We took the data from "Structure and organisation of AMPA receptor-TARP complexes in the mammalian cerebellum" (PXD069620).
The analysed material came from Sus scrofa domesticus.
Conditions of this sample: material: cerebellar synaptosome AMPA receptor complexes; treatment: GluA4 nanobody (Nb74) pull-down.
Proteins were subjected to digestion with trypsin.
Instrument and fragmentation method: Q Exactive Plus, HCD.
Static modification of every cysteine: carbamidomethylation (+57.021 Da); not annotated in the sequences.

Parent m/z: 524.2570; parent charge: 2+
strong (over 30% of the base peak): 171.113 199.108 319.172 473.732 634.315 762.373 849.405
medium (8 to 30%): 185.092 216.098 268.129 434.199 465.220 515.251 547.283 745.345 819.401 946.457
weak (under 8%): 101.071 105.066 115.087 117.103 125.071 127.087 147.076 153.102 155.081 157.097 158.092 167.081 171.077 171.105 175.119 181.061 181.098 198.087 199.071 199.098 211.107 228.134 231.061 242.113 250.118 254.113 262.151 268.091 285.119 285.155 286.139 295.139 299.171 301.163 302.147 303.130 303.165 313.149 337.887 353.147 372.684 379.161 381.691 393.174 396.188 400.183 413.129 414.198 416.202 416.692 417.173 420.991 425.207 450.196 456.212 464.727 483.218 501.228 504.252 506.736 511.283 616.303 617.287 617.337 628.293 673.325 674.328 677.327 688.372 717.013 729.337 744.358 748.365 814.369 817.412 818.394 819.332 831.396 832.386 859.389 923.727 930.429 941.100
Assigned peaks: 175.119 -> y1 | 262.151 -> y2 | 319.172 -> y3 | 434.199 -> y4 | 547.283 -> y5 | 634.315 -> y6 | 762.373 -> y7 | 381.691 -> y7^2+ | 849.405 -> y8 | 425.207 -> y8^2+ | 946.457 -> y9 | 473.732 -> y9^2+ | 199.108 -> b2 | 286.139 -> b3 | 414.198 -> b4 | 501.228 -> b5 | 729.337 -> b7 | 158.092 -> y1-NH3 | 301.163 -> y3-H2O | 302.147 -> y3-NH3 | 417.173 -> y4-NH3 | 616.303 -> y6-H2O | 617.287 -> y6-NH3 | 744.358 -> y7-H2O | 745.345 -> y7-NH3 | 372.684 -> y7-H2O^2+ | 831.396 -> y8-H2O | 832.386 -> y8-NH3 | 416.202 -> y8-H2O^2+ | 416.692 -> y8-NH3^2+ | 464.727 -> y9-H2O^2+ | 465.220 -> y9-NH3^2+ | 181.098 -> b2-H2O | 268.129 -> b3-H2O | 396.188 -> b4-H2O | 483.218 -> b5-H2O | 171.113 -> a2 | 515.251 -> prec-H2O^2+ | 157.097 -> internal-PS-CO | 167.081 -> internal-PS-H2O | 185.092 -> internal-PS | 198.087 -> internal-SQ-H2O | 216.098 -> internal-SQ | 285.119 -> internal-SQS-H2O | 295.139 -> internal-PSQ-H2O | 303.130 -> internal-SQS | 313.149 -> internal-PSQ | 400.183 -> internal-PSQS | 628.293 -> internal-PSQSLD | 101.071 -> immonium Q
Call: TPSQSLDGSR
Chance of being right: 0.99
Share of listed intensity explained: 83%; Cleavages seen: 9 of 9; Observed mass: 1046.499 Da; Order not shown by the fragments: none